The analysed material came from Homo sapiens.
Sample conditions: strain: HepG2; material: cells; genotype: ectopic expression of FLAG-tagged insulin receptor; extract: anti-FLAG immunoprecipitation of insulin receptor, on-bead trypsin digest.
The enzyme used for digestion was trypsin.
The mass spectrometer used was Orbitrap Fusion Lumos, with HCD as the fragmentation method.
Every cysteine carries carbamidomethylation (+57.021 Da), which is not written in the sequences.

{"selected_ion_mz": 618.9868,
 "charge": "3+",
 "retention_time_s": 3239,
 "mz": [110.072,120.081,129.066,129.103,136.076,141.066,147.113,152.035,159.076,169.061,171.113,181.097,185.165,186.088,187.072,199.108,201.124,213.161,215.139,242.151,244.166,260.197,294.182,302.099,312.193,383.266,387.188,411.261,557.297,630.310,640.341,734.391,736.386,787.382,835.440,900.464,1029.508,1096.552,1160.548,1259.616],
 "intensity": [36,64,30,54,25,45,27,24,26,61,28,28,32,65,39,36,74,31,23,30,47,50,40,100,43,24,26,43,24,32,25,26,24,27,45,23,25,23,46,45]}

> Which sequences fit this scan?
GQPTLVVMELM(ox)AHGDLK (high)

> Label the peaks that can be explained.
186.088 [b2], 169.061 [b2-17], 129.103 [y1-18], 260.197 [y2], 1160.548 [y10], 835.440 [y15(2+)], 1259.616 [y11], 411.261 [int(PTLV)], 312.193 [int(PTL)], 294.182 [int(PTL-18)], 110.072 [immonium H], 630.310 [y11(2+)], 147.113 [y1], 787.382 [y7], 1029.508 [y9], 640.341 [y6], 736.386 [y13(2+)], 557.297 [y15(3+)], 1096.552 [y10-64], 900.464 [y8]